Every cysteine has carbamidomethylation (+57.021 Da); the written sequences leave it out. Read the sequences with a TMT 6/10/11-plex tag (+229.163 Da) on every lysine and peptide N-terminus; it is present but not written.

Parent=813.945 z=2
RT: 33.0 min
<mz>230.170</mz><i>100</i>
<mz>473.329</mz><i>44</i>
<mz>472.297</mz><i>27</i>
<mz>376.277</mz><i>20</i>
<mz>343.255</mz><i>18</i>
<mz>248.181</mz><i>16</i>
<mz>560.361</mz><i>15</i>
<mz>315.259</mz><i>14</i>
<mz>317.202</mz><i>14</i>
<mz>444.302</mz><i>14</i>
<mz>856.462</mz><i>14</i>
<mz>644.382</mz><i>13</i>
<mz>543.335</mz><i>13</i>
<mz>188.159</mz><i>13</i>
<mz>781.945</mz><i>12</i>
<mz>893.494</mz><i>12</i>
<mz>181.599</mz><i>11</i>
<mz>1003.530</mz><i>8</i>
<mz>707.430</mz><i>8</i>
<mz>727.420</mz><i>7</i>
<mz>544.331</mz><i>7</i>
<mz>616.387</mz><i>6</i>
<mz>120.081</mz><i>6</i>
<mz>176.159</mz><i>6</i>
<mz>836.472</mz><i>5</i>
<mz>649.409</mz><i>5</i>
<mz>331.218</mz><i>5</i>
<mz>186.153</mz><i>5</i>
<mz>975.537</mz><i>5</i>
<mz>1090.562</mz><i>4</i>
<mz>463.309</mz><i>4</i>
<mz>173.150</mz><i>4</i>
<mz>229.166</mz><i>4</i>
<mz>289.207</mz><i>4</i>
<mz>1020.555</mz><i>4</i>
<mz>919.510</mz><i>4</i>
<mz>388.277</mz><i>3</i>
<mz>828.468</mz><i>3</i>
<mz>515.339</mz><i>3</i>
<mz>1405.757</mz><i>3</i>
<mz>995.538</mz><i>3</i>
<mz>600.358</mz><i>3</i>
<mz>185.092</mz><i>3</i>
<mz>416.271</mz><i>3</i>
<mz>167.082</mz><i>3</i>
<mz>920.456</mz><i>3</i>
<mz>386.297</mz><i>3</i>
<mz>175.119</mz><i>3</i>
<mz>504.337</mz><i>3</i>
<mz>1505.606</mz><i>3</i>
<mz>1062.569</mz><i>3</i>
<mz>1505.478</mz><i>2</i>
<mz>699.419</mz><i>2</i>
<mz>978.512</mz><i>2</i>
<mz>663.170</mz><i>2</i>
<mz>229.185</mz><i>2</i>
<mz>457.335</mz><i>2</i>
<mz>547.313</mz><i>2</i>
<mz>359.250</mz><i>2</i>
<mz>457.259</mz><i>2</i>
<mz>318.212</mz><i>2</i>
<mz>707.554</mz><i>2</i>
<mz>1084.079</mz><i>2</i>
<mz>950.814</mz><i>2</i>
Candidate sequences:
- LEATM(ox)EFSPK 0.99
Modifications: oxidation on M5; Calculated mass: 1625.8740 Da; Share of listed intensity explained: 67%; Backbone bonds with an ion: 9 of 9; Observed mass: 1625.875 Da
Peak annotations: 376.277 (y1+), 473.329 (y2+), 560.361 (y3+), 707.430 (y4+), 836.472 (y5+), 343.255 (b1+), 472.297 (b2+), 543.335 (b3+), 644.382 (b4+), 920.456 (b6+), 359.250 (y1-NH3+), 919.510 (y6-CH4SO+), 1020.555 (y7-CH4SO+), 727.420 (b5-CH4SO+), 856.462 (b6-CH4SO+), 1003.530 (b7-CH4SO+), 1090.562 (b8-CH4SO+), 315.259 (a1+), 444.302 (a2+), 515.339 (a3+), 616.387 (a4+), 781.945 (parent-CH4SO++), 120.081 (imm. F), 230.170 (intact tag)

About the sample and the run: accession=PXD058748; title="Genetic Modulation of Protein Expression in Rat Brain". Material from Rattus norvegicus was analysed. The sample: material: whole brain. The enzyme used for digestion was trypsin. Data were collected with HCD fragmentation on Orbitrap Fusion.